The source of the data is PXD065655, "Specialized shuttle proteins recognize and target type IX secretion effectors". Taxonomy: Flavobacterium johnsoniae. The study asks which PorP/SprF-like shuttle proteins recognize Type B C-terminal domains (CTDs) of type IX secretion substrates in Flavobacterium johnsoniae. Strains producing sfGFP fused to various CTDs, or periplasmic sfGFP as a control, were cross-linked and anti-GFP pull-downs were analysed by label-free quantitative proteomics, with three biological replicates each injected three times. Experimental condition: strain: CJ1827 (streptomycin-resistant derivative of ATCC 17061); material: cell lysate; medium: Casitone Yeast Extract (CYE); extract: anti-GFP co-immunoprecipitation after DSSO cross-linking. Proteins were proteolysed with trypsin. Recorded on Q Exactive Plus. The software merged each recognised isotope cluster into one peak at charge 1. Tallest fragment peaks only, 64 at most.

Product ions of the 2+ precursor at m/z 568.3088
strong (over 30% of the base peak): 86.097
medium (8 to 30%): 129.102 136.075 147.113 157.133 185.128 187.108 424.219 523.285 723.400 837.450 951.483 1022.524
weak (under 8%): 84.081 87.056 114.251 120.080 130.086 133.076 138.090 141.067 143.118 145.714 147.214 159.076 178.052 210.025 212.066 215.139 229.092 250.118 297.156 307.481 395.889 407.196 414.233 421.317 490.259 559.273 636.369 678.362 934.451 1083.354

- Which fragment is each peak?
  147.11 is y1+ +K, 424.22 is y3+ +NY, 523.29 is y4+ +V, 636.37 is y5+ +L, 723.40 is y6+ +S, 837.45 is y7+ +N, 951.48 is y8+ +N, 1022.52 is y9+ +A, 185.13 is b2+ +IA, 129.10 is y1-H2O+, 130.09 is y1-NH3+, 407.20 is y3-NH3+, 934.45 is y8-NH3+, 157.13 is a2+, 229.09 is int. NN, 414.23 is int. NSLV, 84.08 is imm. K-NH3, 86.10 is imm. L/I, 87.06 is imm. N, 136.08 is imm. Y

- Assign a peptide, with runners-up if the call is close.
    IANNSLVNYK [confident]

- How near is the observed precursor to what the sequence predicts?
  The calculated m/z equals 568.3089; accordingly, the error equals -0.2 ppm.

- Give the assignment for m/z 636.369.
  m/z 636.369 is identified as y5+, representing the last 5 residues (LVNYK), charge 1+.

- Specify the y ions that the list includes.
  y1, y3, y4, y5, y6, y7, y8 and y9.

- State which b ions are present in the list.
  b2.